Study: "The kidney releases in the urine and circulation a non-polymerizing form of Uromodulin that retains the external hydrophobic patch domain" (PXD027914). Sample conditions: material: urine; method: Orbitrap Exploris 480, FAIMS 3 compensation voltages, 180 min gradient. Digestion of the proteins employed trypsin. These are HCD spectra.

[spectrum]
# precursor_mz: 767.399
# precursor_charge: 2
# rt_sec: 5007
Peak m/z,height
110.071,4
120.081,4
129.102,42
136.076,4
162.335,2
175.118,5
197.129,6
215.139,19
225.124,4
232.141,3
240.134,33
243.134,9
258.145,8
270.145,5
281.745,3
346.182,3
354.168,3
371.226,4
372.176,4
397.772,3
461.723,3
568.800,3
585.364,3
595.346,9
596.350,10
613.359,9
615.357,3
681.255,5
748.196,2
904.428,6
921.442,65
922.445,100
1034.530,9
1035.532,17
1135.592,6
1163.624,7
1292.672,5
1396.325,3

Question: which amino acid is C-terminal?
Arginine, written R.

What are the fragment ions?
175.118 [y1 +R]; 232.141 [y2 +G]; 346.182 [y3 +N]; 921.442 [y8]; 1034.530 [y9 +I]; 243.134 [b2 +EI]; 372.176 [b3 +E]; 613.359 [b5 +KI]; 904.428 [y8-NH3]; 225.124 [b2-H2O]; 354.168 [b3-H2O]; 595.346 [b5-H2O]; 215.139 [a2]; 585.364 [a5]; 371.226 [int IEK]; 120.081 [F immonium]

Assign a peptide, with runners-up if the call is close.
EIEKIPTTFENGR
Estimated confidence: very high

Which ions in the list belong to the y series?
y1, y2, y3, y8 and y9.